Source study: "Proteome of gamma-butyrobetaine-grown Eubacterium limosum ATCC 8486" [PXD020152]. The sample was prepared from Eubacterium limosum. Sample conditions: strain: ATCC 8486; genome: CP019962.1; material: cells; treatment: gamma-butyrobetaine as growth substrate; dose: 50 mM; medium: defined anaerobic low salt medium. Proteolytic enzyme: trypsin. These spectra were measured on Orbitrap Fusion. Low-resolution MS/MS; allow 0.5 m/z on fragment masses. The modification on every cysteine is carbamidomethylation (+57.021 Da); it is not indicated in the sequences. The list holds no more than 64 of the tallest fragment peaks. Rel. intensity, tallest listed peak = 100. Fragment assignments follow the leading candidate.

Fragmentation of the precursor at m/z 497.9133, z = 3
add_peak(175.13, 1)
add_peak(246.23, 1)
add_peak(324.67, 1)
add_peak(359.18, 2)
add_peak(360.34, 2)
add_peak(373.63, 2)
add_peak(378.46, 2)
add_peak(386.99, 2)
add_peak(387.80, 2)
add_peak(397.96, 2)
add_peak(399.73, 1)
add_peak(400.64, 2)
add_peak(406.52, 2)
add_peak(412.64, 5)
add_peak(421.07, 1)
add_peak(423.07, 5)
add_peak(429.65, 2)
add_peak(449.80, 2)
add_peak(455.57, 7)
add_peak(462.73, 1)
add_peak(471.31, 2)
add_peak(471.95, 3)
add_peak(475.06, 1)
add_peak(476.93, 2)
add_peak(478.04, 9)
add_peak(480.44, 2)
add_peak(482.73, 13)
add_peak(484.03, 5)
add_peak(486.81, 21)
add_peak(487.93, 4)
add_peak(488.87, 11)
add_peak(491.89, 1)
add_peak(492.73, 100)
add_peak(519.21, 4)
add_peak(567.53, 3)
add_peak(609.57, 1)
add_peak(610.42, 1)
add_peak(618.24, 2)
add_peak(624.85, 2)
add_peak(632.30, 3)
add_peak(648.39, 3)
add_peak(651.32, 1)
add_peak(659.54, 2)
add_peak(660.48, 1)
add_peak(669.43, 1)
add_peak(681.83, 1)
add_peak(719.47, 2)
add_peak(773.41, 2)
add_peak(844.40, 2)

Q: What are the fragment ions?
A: 359.18 y(3) | 519.21 y(4) | 648.39 y(5) | 486.81 b(8)²⁺ | 567.53 b(9)²⁺ | 478.04 b(8)-H2O²⁺ | 492.73 p-NH3³⁺

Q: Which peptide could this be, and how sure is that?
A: KDLETWAECIAR (confident, 99%)

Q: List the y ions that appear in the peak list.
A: y3, y4 and y5.

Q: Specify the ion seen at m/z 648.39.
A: m/z 648.39, ion y(5), the last 5 residues (ECIAR), charge 1+.